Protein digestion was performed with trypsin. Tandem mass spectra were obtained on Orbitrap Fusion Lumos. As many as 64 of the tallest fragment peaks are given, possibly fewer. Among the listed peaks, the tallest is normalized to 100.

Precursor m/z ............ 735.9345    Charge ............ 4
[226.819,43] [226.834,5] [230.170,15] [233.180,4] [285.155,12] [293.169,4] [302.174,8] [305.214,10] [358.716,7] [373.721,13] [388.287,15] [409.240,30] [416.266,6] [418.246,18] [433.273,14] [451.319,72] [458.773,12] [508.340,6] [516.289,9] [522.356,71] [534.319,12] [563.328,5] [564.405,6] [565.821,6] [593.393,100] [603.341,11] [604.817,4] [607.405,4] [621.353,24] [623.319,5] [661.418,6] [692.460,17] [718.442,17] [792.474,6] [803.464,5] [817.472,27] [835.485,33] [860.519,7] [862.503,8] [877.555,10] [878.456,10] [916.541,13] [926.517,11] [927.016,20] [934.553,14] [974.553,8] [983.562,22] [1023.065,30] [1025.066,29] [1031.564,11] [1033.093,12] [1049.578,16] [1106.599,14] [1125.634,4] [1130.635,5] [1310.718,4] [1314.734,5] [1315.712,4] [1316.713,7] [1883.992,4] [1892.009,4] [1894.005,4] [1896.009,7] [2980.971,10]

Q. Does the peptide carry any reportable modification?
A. Yes, it is modified: a TMTpro tag on the N-terminus, deamidation on N7, a TMTpro tag on K11 and a TMTpro tag on K20.

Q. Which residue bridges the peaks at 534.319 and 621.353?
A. The gap amounts to 87.034; the matching residue is serine (S) at residue mass 87.032.

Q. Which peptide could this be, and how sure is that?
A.
1) [+304.2071]-QTSLTVN[+0.9840]GPSK[+304.2071]ELVGQVAAK[+304.2071] (confident)

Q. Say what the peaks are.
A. internal-VGQ at 285.155; whole tag at 305.214; b1 at 433.273; y1 at 451.319; y2 at 522.356; b2 at 534.319; y3 at 593.393; b3-H2O at 603.341; b3 at 621.353; y4 at 692.460; b5-H2O at 817.472; b5 at 835.485; y6-NH3 at 860.519; b6-H2O at 916.541; b12²⁺ at 926.517; b12²⁺ 13C at 927.016; b6 at 934.553; b13-NH3²⁺ at 974.553; b7-H2O at 1031.564; b7 at 1049.578; b8 at 1106.599

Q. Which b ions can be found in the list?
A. b1, b2, b3, b5, b6, b7, b8 and b12.

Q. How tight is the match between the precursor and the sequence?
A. The error is -0.8 ppm, given a calculated m/z of 735.9351.

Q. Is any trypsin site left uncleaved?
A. 1, on the C-terminal side of K11.